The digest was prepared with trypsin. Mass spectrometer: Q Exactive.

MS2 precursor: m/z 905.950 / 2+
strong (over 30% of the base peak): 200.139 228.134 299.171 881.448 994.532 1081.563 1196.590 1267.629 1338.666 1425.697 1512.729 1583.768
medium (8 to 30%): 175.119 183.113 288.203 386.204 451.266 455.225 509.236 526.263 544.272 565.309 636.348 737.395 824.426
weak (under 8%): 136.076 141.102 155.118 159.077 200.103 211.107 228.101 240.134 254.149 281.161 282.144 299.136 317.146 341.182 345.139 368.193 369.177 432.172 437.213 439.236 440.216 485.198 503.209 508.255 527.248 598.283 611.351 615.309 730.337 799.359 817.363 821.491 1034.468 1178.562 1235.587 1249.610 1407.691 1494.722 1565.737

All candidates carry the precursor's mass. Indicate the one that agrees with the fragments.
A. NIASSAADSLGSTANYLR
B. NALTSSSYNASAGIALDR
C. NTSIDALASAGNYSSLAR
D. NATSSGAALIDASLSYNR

Candidate A. Per candidate, the matched b and y ions number 23 for A, 3 for B, 2 for C and 1 for D.

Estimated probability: 99%
Ions assigned:
136.076	Y immonium
159.077	int AS
175.119	y1
200.139	a2
211.107	b2-NH3
228.134	b2
281.161	b3-H2O
282.144	b3-NH3
288.203	y2
299.171	b3
317.146	int ASSA
345.139	int SAAD
368.193	b4-H2O
369.177	b4-NH3
386.204	b4
451.266	y3
455.225	b5-H2O
526.263	b6-H2O
527.248	b6-NH3
544.272	b6
565.309	y4
598.283	b7-NH3
615.309	b7
636.348	y5
730.337	b8
737.395	y6
799.359	b9-H2O
817.363	b9
824.426	y7
881.448	y8
994.532	y9
1081.563	y10
1196.590	y11
1249.610	y12-H2O
1267.629	y12
1338.666	y13
1407.691	y14-H2O
1425.697	y14
1494.722	y15-H2O
1512.729	y15
1583.768	y16